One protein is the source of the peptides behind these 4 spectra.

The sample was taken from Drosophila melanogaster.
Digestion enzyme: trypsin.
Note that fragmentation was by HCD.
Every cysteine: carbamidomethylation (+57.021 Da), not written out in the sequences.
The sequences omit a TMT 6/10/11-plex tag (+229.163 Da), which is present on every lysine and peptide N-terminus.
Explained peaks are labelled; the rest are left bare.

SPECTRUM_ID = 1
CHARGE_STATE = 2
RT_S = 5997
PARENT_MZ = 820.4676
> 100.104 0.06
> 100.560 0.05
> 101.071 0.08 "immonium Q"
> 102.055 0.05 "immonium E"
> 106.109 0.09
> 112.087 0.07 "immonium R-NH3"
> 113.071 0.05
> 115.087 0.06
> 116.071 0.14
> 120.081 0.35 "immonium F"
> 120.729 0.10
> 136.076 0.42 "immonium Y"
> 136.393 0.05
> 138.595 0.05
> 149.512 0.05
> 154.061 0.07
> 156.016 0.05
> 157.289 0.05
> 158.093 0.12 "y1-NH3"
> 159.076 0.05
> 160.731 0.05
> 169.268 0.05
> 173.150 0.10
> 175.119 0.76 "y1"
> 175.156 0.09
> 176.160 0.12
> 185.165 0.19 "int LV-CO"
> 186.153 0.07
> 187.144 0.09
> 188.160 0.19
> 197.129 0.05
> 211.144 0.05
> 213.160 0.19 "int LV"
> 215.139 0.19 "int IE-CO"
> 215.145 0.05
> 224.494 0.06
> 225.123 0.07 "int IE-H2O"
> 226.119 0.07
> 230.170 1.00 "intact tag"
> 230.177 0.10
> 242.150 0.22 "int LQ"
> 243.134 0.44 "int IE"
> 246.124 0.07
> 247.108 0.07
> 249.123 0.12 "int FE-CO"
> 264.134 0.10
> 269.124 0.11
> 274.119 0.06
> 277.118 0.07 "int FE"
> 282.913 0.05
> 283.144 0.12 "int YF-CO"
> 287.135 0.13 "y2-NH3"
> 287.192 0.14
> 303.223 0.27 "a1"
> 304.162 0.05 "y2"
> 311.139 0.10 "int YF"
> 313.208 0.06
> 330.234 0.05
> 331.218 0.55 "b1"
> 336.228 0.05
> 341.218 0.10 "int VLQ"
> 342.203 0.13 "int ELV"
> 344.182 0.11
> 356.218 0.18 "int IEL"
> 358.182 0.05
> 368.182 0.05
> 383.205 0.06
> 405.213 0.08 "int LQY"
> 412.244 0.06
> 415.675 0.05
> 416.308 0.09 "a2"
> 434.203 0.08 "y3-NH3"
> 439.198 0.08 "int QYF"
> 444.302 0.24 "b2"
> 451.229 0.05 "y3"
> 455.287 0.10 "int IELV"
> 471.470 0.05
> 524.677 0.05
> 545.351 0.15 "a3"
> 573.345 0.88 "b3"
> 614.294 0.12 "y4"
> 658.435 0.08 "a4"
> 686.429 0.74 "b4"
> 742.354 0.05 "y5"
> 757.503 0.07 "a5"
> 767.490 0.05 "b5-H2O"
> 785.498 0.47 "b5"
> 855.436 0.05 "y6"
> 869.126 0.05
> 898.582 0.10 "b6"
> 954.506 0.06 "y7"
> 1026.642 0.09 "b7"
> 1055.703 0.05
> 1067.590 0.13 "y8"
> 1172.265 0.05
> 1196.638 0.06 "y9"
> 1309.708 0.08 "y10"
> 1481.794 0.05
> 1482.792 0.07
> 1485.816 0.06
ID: TIELVLQYFER
ID confidence: 99%

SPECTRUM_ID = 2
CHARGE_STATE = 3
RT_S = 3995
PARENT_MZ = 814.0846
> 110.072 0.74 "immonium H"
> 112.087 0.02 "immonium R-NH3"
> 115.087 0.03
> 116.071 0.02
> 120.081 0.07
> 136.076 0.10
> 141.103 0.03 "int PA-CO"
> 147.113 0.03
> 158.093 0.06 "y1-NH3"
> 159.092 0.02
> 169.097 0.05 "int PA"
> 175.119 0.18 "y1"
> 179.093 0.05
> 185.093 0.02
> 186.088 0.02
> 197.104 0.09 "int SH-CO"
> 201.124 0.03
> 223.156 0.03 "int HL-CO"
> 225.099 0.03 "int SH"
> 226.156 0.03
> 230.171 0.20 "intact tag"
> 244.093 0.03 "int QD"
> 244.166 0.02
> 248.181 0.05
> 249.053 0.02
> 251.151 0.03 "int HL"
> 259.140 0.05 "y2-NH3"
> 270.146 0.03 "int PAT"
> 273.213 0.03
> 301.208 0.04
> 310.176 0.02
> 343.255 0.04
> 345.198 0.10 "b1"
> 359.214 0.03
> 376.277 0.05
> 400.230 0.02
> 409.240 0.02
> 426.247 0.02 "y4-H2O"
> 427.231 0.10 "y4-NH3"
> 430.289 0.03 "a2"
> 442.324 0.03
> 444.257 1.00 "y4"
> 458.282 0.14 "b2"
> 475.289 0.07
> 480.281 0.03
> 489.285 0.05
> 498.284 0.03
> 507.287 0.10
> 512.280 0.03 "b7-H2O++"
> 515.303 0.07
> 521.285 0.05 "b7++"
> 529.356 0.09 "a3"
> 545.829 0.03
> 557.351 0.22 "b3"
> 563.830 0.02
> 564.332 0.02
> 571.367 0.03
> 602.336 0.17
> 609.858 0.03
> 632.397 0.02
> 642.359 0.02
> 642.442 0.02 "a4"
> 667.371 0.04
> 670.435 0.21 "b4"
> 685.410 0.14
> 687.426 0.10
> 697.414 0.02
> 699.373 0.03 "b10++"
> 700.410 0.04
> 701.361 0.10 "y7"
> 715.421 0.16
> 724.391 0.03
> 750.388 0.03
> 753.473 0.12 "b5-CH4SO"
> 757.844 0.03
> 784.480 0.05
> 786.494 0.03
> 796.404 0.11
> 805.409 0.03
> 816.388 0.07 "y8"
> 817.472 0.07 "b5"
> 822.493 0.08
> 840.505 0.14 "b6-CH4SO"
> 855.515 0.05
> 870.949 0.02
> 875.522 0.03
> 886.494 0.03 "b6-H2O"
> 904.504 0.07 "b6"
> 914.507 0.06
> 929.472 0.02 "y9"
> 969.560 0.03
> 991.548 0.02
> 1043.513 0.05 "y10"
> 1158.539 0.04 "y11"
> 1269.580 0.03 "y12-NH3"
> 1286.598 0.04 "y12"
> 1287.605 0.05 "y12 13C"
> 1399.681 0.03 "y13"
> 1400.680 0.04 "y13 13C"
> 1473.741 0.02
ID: DLVLM[+15.9949]SHLQDNIDAADPATR
ID confidence: 99%

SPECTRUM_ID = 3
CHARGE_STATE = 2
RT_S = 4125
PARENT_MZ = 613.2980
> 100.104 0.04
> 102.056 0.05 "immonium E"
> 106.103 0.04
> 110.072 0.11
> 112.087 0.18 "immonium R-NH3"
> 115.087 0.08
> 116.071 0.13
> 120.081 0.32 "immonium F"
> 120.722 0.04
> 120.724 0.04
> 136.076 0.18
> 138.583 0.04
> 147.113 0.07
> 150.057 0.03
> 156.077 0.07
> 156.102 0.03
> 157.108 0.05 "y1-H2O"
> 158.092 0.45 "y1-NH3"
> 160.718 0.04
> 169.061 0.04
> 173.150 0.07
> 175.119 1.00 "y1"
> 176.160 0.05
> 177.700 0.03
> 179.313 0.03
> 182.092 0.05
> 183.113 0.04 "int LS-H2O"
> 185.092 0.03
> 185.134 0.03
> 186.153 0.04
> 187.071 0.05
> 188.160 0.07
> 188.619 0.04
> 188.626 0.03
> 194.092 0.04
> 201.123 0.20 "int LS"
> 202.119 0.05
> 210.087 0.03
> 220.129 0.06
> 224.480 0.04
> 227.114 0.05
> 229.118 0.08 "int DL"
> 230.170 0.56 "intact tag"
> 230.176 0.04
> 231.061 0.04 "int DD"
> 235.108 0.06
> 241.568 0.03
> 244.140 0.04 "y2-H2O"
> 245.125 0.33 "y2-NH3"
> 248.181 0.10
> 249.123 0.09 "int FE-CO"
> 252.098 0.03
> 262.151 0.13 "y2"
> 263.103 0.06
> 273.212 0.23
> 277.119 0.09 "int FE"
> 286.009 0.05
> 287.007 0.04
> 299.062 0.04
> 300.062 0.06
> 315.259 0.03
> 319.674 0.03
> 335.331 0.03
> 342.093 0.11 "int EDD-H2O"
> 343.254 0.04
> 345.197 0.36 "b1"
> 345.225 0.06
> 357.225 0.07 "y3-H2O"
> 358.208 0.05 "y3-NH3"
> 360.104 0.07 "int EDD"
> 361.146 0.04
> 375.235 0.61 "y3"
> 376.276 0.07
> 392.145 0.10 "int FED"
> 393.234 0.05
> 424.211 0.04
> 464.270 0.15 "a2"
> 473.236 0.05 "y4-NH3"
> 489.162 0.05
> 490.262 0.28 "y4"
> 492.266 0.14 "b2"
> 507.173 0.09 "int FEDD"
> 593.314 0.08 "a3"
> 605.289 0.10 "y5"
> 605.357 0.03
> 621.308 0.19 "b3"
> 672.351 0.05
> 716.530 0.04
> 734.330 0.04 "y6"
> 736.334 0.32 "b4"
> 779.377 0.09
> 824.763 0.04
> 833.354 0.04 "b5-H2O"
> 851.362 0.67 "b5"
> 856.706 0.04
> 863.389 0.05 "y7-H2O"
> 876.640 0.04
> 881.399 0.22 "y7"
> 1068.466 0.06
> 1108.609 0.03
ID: DFEDDLSR
ID confidence: 99%

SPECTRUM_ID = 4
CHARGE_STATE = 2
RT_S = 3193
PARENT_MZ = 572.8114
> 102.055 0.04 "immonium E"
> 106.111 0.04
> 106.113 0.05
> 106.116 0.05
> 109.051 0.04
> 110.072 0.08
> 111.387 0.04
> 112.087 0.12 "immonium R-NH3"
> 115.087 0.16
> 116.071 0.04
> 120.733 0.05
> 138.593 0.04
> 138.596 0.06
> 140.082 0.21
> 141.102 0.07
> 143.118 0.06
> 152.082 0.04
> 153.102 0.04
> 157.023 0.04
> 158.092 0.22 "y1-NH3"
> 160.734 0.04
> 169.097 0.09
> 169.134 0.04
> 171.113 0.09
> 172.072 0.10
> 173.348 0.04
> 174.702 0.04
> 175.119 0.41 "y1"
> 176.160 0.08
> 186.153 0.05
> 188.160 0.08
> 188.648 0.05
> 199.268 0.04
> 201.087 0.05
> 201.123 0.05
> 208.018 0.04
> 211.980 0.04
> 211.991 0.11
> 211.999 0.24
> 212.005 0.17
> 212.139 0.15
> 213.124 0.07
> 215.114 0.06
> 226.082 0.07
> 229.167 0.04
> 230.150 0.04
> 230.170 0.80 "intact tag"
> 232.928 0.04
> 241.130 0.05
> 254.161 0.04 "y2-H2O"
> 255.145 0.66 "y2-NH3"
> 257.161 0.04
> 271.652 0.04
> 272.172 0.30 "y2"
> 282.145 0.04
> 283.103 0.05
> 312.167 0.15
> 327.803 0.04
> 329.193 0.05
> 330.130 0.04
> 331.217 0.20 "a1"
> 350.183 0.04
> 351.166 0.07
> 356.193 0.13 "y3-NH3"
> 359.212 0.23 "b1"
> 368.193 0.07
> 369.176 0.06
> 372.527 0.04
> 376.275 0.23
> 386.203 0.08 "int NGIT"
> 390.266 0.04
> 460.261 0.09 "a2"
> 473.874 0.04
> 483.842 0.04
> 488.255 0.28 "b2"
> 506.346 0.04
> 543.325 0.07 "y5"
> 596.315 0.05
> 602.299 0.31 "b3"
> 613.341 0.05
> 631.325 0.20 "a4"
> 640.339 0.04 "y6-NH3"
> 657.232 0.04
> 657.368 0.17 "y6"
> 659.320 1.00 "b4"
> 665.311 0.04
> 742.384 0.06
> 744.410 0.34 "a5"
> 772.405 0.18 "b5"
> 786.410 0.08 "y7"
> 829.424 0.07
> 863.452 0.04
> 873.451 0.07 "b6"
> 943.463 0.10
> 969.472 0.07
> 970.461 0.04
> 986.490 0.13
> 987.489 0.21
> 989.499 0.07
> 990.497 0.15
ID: EENGITPR
ID confidence: 99%

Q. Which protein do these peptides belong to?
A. Eukaryotic translation initiation factor 3 subunit C (eIF3c, A1ZAX1).

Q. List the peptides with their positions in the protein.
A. EENGITPR (95-102), DFEDDLSR (149-156), TIELVLQYFER (459-469), DLVLMSHLQDNIDAADPATR (553-572).

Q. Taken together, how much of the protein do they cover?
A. They account for 47 of the protein's 910 residues (5%).